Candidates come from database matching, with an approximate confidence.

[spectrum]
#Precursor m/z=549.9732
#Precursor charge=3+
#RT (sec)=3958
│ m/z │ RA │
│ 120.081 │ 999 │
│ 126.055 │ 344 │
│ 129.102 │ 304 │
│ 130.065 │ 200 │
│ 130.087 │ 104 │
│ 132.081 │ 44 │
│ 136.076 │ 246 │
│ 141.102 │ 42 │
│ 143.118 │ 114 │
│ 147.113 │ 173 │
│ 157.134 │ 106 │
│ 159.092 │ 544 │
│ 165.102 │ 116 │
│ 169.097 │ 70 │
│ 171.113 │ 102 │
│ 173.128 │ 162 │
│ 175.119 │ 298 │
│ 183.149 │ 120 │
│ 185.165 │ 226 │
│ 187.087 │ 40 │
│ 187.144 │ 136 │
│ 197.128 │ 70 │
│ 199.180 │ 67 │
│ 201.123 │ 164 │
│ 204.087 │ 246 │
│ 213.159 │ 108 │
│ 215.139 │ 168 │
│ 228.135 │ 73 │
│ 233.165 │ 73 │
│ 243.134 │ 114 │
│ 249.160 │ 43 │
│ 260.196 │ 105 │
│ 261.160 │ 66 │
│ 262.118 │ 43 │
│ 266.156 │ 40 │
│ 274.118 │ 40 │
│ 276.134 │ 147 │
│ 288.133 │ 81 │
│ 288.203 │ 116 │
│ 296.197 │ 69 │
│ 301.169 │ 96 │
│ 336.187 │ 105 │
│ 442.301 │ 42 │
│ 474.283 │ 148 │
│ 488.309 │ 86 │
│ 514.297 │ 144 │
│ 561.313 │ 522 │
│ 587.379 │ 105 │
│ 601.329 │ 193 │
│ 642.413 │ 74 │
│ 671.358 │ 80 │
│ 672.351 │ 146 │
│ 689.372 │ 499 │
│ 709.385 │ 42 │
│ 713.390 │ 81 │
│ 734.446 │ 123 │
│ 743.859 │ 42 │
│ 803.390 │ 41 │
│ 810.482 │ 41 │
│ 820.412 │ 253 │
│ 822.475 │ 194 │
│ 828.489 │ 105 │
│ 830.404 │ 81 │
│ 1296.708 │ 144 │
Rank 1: LSKIVTWMQSWIR (firm, 99%)
Elemental formula: C77H122N20O18S; Calculated monoisotopic mass: 1646.8967 Da; Matched intensity: 34%; Backbone bonds with an ion: 9 of 12; Stretches of unproven order: L1-S2, K3-I4, V5-T6
Explained peaks:
159.092	imm. W
173.128	a2
175.119	y1
201.123	b2
288.203	y2
336.187	y5-H2O 2+
442.301	b4
474.283	y3
561.313	y4
642.413	b6
671.358	y5-H2O
672.351	y5-NH3
689.372	y5
803.390	y6-NH3
810.482	b7-H2O
820.412	y6
828.489	b7

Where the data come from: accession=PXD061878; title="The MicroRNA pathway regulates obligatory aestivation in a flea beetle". The sample was sourced from Psylliodes chrysocephalus. Sample conditions: material: whole body, adult females (pool of 4). The protease here was trypsin. Mass spectrometer: Q Exactive. Fragmentation method: HCD.